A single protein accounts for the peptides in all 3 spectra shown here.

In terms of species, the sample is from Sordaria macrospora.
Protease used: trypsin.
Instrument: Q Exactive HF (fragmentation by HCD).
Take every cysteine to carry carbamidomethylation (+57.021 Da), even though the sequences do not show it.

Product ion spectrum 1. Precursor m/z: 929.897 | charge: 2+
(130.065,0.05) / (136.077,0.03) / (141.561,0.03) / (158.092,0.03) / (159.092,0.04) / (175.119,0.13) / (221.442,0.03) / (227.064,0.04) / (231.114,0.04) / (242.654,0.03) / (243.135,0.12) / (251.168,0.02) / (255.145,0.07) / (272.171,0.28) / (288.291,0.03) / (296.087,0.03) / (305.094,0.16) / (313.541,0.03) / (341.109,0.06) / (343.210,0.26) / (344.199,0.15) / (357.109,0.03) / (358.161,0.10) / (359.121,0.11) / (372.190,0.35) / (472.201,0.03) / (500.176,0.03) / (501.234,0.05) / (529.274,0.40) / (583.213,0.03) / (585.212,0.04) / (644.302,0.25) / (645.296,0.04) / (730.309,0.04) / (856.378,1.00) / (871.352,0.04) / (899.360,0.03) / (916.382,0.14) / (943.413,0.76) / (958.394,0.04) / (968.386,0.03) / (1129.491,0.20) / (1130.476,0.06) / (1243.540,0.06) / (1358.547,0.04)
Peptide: [-17.0265]-QFIEDNWSPDDGEAPR [99%]
Interpreted peaks:
mz,ion
158.092,y1-NH3
159.092,imm(W)
175.119,y1
231.114,a2
243.135,internal IE
255.145,y2-NH3
272.171,y2
341.109,internal EDN-H2O
343.210,y3
344.199,a3
358.161,internal IED
359.121,internal EDN
372.190,b3
472.201,y9(2+)
501.234,b4
529.274,y5
585.212,internal PDDGEA
644.302,y6
730.309,b6
856.378,y8
899.360,b7-NH3
916.382,b7
943.413,y9
1129.491,y10
1243.540,y11
1358.547,y12

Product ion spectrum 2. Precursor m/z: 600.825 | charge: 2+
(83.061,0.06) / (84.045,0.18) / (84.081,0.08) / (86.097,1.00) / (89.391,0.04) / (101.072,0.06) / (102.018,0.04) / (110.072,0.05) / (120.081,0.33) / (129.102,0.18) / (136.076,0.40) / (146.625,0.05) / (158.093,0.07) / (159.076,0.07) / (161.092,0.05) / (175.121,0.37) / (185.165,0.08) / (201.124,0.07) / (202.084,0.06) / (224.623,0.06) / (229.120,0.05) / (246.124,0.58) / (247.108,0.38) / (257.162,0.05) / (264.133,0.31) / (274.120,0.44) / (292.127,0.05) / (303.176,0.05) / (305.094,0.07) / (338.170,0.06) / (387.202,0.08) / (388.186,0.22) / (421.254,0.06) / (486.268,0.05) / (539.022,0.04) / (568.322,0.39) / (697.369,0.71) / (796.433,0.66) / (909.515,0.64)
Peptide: QYLVEFFVR [99%]
Interpreted peaks:
mz,ion
84.045,imm(E-H2O)
86.097,imm(L/I)
101.072,a1
120.081,imm(F)
136.076,imm(Y)
158.093,y1-NH3
175.121,y1
257.162,y2-NH3
264.133,a2
274.120,b2-H2O
292.127,b2
387.202,b3-H2O
388.186,b3-NH3
421.254,y3
486.268,b4-H2O
568.322,y4
697.369,y5
796.433,y6
909.515,y7

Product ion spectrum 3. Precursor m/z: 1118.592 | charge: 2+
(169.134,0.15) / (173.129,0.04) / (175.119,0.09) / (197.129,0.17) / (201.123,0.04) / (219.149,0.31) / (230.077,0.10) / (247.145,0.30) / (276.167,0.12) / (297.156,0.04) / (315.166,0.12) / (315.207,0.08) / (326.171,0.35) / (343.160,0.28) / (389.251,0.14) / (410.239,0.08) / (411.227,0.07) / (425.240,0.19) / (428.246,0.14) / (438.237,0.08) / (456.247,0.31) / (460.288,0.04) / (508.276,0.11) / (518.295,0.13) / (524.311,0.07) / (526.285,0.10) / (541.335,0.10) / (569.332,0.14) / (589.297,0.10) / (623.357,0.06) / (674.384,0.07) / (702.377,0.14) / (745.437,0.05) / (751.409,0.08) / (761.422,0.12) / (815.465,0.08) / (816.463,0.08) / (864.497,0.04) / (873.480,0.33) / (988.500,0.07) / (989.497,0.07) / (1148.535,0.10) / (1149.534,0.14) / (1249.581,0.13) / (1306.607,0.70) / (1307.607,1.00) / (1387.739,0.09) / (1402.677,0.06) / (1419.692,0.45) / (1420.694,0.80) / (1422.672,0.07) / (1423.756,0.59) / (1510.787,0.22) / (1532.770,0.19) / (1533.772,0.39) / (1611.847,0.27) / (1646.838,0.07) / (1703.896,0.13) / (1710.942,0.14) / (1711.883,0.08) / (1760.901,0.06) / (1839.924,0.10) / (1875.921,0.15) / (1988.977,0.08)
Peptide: TVPVEVTSPYGEIIQYAITR [90%]
Interpreted peaks:
mz,ion
173.129,a2
175.119,y1
201.123,b2
276.167,y2
389.251,y3
460.288,y4
508.276,b5-H2O
526.285,b5
623.357,y5
751.409,y6
864.497,y7
1423.756,y12
1510.787,y13
1611.847,y14
1839.924,y16

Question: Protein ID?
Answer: Importin N-terminal domain-containing protein (SMACR_04697, A0A8S8ZN91).

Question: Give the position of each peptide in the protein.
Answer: QFIEDNWSPDDGEAPR (66-81), TVPVEVTSPYGEIIQYAITR (466-485), QYLVEFFVR (994-1002).

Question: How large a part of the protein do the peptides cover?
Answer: Residues covered: 45; residues in the protein: 1033; coverage: 4%.